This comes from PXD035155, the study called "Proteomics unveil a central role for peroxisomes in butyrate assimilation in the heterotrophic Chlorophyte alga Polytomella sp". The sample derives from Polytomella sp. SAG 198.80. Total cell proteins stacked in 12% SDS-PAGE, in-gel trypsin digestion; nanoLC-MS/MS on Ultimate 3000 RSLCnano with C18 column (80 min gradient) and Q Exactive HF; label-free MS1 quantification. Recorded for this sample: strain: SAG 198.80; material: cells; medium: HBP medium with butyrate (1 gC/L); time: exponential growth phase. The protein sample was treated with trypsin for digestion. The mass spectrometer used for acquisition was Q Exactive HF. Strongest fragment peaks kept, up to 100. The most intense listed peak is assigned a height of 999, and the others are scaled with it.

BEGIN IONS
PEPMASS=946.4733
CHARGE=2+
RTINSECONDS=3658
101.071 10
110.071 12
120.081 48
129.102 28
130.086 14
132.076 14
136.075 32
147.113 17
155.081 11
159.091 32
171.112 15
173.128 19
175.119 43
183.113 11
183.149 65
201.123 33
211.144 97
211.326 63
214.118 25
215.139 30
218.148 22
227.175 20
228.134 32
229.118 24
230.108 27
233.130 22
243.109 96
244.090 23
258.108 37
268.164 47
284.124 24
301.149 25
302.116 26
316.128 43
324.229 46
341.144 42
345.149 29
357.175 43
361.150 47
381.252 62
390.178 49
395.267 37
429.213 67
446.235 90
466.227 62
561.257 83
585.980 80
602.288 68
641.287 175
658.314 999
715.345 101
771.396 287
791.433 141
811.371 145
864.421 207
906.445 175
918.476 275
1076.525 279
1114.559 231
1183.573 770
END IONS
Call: NQFGVWELFLPDQNGK
Confidence: 99%
Not ruled out: none in contention
Modified residues: none | Chemical formula: C88H126N22O25 | Calculated monoisotopic mass: 1890.9264 Da | Error: +3.0 ppm | Intensity explained: 41% | Source protein: 1,4-alpha-glucan branching enzyme (PPAR00522_LOCUS14959, A0A7S0YKA0) | Position in protein: 276-291 | Residues the ladder does not order: N1-Q2, G4-L8, Q13-G15
Ions assigned: 101.07 is Q immonium | 120.08 is F immonium | 129.10 is y1-H2O | 130.09 is y1-NH3 | 147.11 is y1 | 159.09 is W immonium | 243.11 is b2 | 301.15 is y3-NH3 | 341.14 is internal PDQ | 390.18 is b3 | 429.21 is y4-NH3 | 446.24 is y4 | 561.26 is y5 | 641.29 is y6-NH3 | 658.31 is y6 | 771.40 is y7 | 918.48 is y8